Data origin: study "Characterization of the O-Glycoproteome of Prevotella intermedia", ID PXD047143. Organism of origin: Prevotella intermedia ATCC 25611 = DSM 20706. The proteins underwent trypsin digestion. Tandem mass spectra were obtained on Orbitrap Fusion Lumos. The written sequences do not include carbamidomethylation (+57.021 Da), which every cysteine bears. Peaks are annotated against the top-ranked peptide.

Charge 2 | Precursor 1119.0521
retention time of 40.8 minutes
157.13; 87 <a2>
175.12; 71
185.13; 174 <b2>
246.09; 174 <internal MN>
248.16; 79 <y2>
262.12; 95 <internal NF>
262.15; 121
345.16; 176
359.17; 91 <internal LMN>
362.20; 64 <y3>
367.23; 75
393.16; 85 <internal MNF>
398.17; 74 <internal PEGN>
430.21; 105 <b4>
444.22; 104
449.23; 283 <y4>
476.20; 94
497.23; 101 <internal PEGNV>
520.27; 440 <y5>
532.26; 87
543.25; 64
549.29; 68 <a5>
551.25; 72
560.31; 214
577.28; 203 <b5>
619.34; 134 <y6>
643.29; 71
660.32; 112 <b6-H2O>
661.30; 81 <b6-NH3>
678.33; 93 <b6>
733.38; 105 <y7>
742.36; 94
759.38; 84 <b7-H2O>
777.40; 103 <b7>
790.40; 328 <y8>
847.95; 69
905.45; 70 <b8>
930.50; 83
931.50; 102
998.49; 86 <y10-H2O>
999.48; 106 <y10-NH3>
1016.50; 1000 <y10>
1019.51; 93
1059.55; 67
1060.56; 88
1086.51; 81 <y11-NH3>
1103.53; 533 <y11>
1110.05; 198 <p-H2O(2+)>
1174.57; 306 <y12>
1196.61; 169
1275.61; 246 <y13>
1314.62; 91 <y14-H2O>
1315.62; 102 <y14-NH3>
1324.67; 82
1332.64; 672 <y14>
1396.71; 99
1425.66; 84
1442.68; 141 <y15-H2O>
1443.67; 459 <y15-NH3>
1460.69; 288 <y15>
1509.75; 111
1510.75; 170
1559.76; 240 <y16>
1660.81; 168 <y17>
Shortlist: {"ALMNFTVQGTASPEGNVASNTK": 0.90}
Modified residues: none
Explained intensity: 76%
Order taken from the database: A1-L2, M3-N4, P13-E14, T21-K22